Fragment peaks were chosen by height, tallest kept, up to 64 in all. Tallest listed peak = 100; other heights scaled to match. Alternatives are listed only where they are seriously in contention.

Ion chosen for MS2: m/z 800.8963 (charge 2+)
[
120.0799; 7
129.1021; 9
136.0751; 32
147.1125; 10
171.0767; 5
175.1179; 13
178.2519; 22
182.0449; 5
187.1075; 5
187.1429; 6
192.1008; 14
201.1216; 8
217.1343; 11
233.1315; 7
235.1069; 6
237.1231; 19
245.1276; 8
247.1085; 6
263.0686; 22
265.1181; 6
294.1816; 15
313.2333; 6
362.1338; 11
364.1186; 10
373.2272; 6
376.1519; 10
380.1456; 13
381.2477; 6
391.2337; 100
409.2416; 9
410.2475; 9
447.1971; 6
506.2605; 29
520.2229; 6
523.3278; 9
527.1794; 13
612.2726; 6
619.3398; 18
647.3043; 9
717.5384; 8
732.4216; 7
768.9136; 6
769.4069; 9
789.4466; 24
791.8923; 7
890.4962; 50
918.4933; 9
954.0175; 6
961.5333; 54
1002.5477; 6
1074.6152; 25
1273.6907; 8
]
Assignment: YTDM(ox)LATGIIDPFK
Posterior probability: 99%
Formula: C73H113N15O23S; Intensity explained: 72%; Bond coverage: 12 of 13; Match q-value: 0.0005; Measured neutral mass: 1599.778 Da; Cleavage: one end was not made by the enzyme; Order not shown by the fragments: Y1-T2
Fragment assignments: 391.2337 y3, 961.5333 y9, 890.4962 y8, 136.0751 imm. Y, 506.2605 y4, 1074.6152 y10, 789.4466 y7, 263.0686 DM(ox) internal, 237.1231 a2, 619.3398 y5, 294.1816 y2, 380.1456 b3, 527.1794 b4, 217.1343 PF-28 internal, 362.1338 b3-18, 364.1186 TDM(ox) internal, 376.1519 DM(ox)L internal, 147.1125 y1, 647.3043 b6-64, 129.1021 y1-18, 245.1276 PF internal, 791.8923 p-18^2, 732.4216 y6, 120.0799 imm. F, 247.1085 b2-18, 265.1181 b2

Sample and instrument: Yeast (Saccharomyces cerevisiae) strains expressing HA-tagged Tom40 or a Tom40-18 variant were compared with a pdr5-deletion strain carrying the empty p426-ADH vector, four replicates each. The design likely probes proteins associated with the mitochondrial outer membrane translocase Tom40. The sample: organism: Saccharomyces cerevisiae. Digestion of the proteins employed trypsin. The spectra were recorded with HCD fragmentation.